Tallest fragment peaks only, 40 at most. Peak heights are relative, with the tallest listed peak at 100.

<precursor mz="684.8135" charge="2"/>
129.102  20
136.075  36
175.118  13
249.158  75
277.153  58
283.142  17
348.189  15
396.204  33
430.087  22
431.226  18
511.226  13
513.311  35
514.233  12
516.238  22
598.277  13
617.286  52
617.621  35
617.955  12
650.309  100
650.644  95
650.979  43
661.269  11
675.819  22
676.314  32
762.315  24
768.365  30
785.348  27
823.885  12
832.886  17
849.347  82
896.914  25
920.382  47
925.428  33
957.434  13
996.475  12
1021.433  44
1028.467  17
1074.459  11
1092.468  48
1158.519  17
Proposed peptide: YLATASTM(ox)DH(ox)AR (70%)
Neutral mass: 1367.612 Da
Peak assignments:
129.102  20 [unassigned]
136.075  36 [Imm-Y]
175.118  13 [y1]
249.158  75 [a2]
277.153  58 [b2]
283.142  17 [unassigned]
348.189  15 [b3]
396.204  33 [unassigned]
430.087  22 [unassigned]
431.226  18 [b4-H2O]
511.226  13 [unassigned]
513.311  35 [unassigned]
514.233  12 [y4]
516.238  22 [unassigned]
598.277  13 [unassigned]
617.286  52 [unassigned]
617.621  35 [unassigned]
617.955  12 [unassigned]
650.309  100 [unassigned]
650.644  95 [unassigned]
650.979  43 [unassigned]
661.269  11 [y5]
675.819  22 [unassigned]
676.314  32 [unassigned]
762.315  24 [y6]
768.365  30 [unassigned]
785.348  27 [y7-CH4SO]
823.885  12 [unassigned]
832.886  17 [unassigned]
849.347  82 [y7]
896.914  25 [unassigned]
920.382  47 [y8]
925.428  33 [unassigned]
957.434  13 [y9-CH4SO]
996.475  12 [unassigned]
1021.433  44 [y9]
1028.467  17 [y10-CH4SO]
1074.459  11 [y10-H2O]
1092.468  48 [y10]
1158.519  17 [unassigned]

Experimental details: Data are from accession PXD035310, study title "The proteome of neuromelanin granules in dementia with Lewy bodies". Sampled organism(s): Homo sapiens. Digest: trypsin. Fragmentation: HCD; instrument: Orbitrap Fusion Lumos.